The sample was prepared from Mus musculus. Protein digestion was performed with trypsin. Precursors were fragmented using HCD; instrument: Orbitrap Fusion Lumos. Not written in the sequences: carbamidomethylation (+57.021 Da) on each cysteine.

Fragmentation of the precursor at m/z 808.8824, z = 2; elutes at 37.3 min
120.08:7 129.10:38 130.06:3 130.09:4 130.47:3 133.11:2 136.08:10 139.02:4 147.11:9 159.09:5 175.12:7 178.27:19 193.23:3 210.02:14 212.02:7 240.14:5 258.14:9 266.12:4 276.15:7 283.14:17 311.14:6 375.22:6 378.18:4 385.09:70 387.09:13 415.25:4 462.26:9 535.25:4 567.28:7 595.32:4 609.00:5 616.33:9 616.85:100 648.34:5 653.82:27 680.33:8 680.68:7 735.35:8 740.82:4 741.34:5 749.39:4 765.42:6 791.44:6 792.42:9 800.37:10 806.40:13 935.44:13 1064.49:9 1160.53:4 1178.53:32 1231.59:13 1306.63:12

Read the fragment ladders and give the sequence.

In neutral form, the 2+ precursor at m/z 808.8824 has a mass of 1615.750 Da.

y series, reading in from the C-terminus, initial value water plus a proton (19.018):
y1 147.11: +128.09 = K
y2 276.15: +129.04 = E
y3 375.22: +99.07 = V
y4 462.26: +87.04 = S
y5 648.34: +186.08 = W
y6 749.39: +101.05 = T
y7 806.40: +57.01 = G
y8 935.44: +129.04 = E
y9 1064.49: +129.05 = E
y10 1178.53: +114.04 = N
y11 1306.63: +128.10 = K
Mass difference, last y ion to MH+: 310.13 = possibly F + Y

From these steps alone: <310.13>KNEEGTWSVEK.

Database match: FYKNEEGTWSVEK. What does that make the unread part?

- FY: calculated 310.132, observed 310.13
Total: 1615.752 Da calculated, 1615.750 Da from the precursor.

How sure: 0.99
Peak identities:
| m/z | ion |
|---|---|
| 120.08 | Imm-F |
| 129.10 | y1-H2O |
| 130.09 | y1-NH3 |
| 136.08 | Imm-Y |
| 147.11 | y1 |
| 159.09 | Imm-W |
| 258.14 | y2-H2O |
| 276.15 | y2 |
| 283.14 | a2 |
| 311.14 | b2 |
| 375.22 | y3 |
| 462.26 | y4 |
| 648.34 | y5 |
| 653.82 | y11++ |
| 735.35 | y12++ |
| 749.39 | y6 |
| 800.37 | p-NH3++ |
| 806.40 | y7 |
| 935.44 | y8 |
| 1064.49 | y9 |
| 1160.53 | y10-H2O |
| 1178.53 | y10 |
| 1306.63 | y11 |